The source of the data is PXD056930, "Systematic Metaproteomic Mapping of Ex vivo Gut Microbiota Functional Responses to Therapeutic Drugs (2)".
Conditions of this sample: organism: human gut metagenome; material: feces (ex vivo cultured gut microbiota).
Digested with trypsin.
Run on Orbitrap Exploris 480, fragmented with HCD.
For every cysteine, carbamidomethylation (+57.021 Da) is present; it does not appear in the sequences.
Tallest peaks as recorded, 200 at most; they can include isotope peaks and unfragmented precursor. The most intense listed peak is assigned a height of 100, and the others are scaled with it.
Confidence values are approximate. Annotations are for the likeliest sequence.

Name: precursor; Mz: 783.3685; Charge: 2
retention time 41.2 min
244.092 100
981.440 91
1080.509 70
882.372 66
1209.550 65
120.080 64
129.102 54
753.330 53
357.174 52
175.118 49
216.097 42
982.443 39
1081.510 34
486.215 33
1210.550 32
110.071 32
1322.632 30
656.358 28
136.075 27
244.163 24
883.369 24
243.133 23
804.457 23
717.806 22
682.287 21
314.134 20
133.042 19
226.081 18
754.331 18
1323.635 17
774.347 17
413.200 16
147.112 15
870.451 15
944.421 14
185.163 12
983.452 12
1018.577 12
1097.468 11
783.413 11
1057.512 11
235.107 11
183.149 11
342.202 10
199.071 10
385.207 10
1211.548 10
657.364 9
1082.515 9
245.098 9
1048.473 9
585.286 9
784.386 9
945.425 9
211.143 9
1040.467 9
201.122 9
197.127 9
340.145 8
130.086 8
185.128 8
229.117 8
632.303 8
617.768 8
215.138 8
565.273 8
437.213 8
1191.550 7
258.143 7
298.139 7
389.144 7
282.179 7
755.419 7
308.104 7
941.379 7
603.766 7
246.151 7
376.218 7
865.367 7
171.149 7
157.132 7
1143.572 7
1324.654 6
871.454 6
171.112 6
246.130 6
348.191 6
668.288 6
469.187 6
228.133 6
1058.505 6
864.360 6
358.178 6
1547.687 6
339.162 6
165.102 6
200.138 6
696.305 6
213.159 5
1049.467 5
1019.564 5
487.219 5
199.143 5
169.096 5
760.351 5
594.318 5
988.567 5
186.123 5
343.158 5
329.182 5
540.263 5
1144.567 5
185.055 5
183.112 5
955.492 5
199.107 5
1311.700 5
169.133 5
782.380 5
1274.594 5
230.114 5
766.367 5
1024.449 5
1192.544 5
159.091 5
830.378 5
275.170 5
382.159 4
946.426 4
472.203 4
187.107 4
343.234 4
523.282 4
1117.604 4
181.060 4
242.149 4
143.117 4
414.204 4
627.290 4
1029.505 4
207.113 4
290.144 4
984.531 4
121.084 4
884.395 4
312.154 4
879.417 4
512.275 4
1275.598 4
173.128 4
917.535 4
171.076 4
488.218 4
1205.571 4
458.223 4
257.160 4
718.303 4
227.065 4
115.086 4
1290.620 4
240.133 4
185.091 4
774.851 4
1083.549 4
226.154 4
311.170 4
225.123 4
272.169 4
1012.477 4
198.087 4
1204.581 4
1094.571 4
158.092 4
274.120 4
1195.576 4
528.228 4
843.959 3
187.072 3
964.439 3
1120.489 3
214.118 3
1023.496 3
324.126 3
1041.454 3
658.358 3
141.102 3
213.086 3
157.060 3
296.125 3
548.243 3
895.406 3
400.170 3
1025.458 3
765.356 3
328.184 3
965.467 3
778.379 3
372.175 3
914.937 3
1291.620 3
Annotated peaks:
* 244.092 = b2
* 981.440 = y8
* 1080.509 = y9
* 882.372 = y7
* 1209.550 = y10
* 120.080 = imm. F
* 753.330 = y6
* 357.174 = b3
* 175.118 = y1
* 216.097 = a2
* 982.443 = y8 M+1
* 1081.510 = y9 M+1
* 486.215 = b4
* 1210.550 = y10 M+1
* 1322.632 = y11
* 883.369 = y7 M+1
* 243.133 = int. EL
* 226.081 = b2-H2O
* 754.331 = y6 M+1
* 1323.635 = y11 M+1
* 774.347 = prec-H2O++
* 983.452 = y8 M+2
* 342.202 = int. LEV
* 385.207 = int. VVEG
* 1211.548 = y10 M+2
* 1082.515 = y9 M+2
* 245.098 = b2 M+1
* 585.286 = b5
* 201.122 = int. EV-CO
* 340.145 = b3-NH3
* 229.117 = int. EV
* 215.138 = int. EL-CO
* 565.273 = y4
* 437.213 = y3
* 1191.550 = y10-H2O
* 171.149 = int. VV-CO
* 469.187 = b4-NH3
* 864.360 = y7-H2O
* 358.178 = b3 M+1
* 339.162 = b3-H2O
* 696.305 = y5
* 487.219 = b4 M+1
* 199.143 = int. VV
* 329.182 = a3
* 1192.544 = y10-H2O M+1
* 290.144 = y2
* 121.084 = imm. F M+1
* 458.223 = a4
* 227.065 = b2-NH3
* 774.851 = prec-H2O++ M+1
* 225.123 = int. EL-H2O
* 158.092 = y1-NH3
* 187.072 = int. EG
* 548.243 = y4-NH3
* 328.184 = int. EVV
* 372.175 = int. ELE
Ranked matches: {"NELEVVEGMQFDR": "99%"}
Modifications: none
Backbone bonds with an ion: 11 of 12
Precursor neutral mass: 1564.722 Da
Order not fixed by the main ion series: N1-E2